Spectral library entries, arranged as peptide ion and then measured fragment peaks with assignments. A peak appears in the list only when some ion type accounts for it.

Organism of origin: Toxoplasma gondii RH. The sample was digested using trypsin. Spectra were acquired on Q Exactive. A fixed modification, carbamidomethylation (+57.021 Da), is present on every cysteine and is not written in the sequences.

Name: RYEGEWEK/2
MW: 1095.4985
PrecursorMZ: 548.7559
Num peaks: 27
101.107 2 immonium K
102.055 25 immonium E
129.102 51 y1-H2O
130.086 53 y1-NH3
147.113 82 y1
159.091 47 immonium W
258.144 33 y2-H2O
276.155 21 y2
316.129 6 int(EW)
411.180 5 b6 2+
449.214 16 b3
462.233 19 y3
506.236 7 b4
539.751 20 prec-H2O 2+
540.243 24 prec-NH3 2+
607.283 13 a5
618.249 8 b5-NH3
635.277 100 b5
648.295 5 y5
777.345 6 y6
793.360 26 a6
804.322 6 b6-NH3
821.352 77 b6
922.404 42 y7-H2O
933.380 8 b7-NH3
940.403 5 y7
950.398 96 b7
Reliability: 99%

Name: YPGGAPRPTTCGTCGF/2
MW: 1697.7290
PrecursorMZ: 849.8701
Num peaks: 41
120.081 14 immonium F
133.043 26 immonium C(cam)
136.076 30 immonium Y
166.086 10 y1
212.103 10 int(PGG)
218.059 25 int(CG)
223.108 7 y2
233.128 30 a2
261.123 18 b2
262.085 12 int(TC)
283.139 20 int(PGGA)
319.107 8 int(TCG)
365.128 10 y3-H2O
375.165 10 b4
383.138 53 y3
418.208 28 a5
446.203 28 b5
536.295 7 int(PGGAPR)
579.770 6 b11 2+
627.275 9 y11 2+
649.799 12 b13-H2O 2+
658.810 14 b13 2+
699.360 18 b7
701.241 7 y6
729.812 11 b14-H2O 2+
738.820 18 b14 2+
759.334 7 y15-H2O 2+
767.333 15 b15 2+
768.338 100 y15 2+
840.862 16 prec-H2O 2+
897.457 8 b9
998.505 11 b10
1000.377 9 y9
1158.530 13 b11
1215.557 13 b12
1253.539 55 y11
1288.614 9 a13
1298.599 10 b13-H2O
1316.604 33 b13
1381.587 10 y13
1438.614 36 y14
Reliability: 99%

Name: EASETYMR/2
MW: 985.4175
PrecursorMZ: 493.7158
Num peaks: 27
102.055 25 a1
136.076 4 immonium Y
158.092 2 y1-NH3
159.076 2 int(AS)
173.092 32 a2
175.119 35 y1
183.076 23 b2-H2O
189.087 16 int(SE-CO)
199.071 18 int(SE-H2O)
201.087 14 b2
217.082 28 int(SE)
265.119 2 int(TY)
270.108 17 b3-H2O
289.133 8 y2-NH3
300.119 7 int(SET-H2O)
306.159 32 y2
318.128 4 int(SET)
384.670 29 y6-H2O 2+
399.150 2 b4-H2O
469.222 55 y3
500.198 4 b5-H2O
570.270 100 y4
681.302 19 y5-H2O
699.310 28 y5
768.335 7 y6-H2O
786.343 59 y6
857.379 9 y7
Reliability: 99%